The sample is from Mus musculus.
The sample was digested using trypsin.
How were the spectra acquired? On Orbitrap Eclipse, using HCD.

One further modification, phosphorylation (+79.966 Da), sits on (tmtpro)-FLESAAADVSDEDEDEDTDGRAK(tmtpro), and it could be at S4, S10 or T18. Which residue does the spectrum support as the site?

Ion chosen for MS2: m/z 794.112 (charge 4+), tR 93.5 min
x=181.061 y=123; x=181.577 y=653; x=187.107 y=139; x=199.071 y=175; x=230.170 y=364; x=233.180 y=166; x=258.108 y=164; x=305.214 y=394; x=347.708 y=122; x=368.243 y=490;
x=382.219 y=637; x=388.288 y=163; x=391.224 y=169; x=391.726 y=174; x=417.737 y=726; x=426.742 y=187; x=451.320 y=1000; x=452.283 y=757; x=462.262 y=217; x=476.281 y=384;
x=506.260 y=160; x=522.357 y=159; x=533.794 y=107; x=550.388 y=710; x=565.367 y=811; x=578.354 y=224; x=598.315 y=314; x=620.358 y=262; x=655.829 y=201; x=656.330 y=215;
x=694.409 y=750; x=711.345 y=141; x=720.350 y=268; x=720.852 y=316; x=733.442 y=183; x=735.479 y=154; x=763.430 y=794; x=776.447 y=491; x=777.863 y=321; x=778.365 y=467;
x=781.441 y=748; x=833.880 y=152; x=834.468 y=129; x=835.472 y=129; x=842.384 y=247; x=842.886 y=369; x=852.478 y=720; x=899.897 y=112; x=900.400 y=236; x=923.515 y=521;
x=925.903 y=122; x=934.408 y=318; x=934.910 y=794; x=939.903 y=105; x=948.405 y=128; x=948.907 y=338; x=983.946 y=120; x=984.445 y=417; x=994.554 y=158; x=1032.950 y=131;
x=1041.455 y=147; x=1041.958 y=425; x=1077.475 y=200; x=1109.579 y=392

S10 fits b4 at 781.441, b5 at 852.478 and b6 at 923.515; the alternative, S4, fails to. There is a fit between y6^2 at 476.281, y8^2 at 598.315 and y11^2 at 777.863 and S10, and none between y6^2 at 476.281, y8^2 at 598.315 and y11^2 at 777.863 and T18. The modification is on S10: (tmtpro)-FLESAAADVS(ph)DEDEDEDTDGRAK(tmtpro).

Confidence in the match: 99%
Fragment assignments:
y1 451.320
y2 522.357
y4 735.479
y4^2 368.243
y6^2 476.281
y7^2 533.794
y8^2 598.315
y9^2 655.829
y10^2 720.350
y11^2 777.863
y12^2 842.384
y13^2 899.897
b1 452.283
b2 565.367
b3 694.409
b4 781.441
b5 852.478
b6 923.515
b7 994.554
b8 1109.579
y10-H2O^2 711.345
y12-NH3^2 833.880
y14-H3PO4^2 934.408
y15-H3PO4^2 983.946
y16-H3PO4^2 1041.455
b4-H2O 763.430
b5-H2O 834.468
internal AAD 258.108
whole tag 305.214
y9^2 isotope 656.330
y10^2 isotope 720.852
y11^2 isotope 778.365
b5-H2O isotope 835.472
y12^2 isotope 842.886
y13^2 isotope 900.400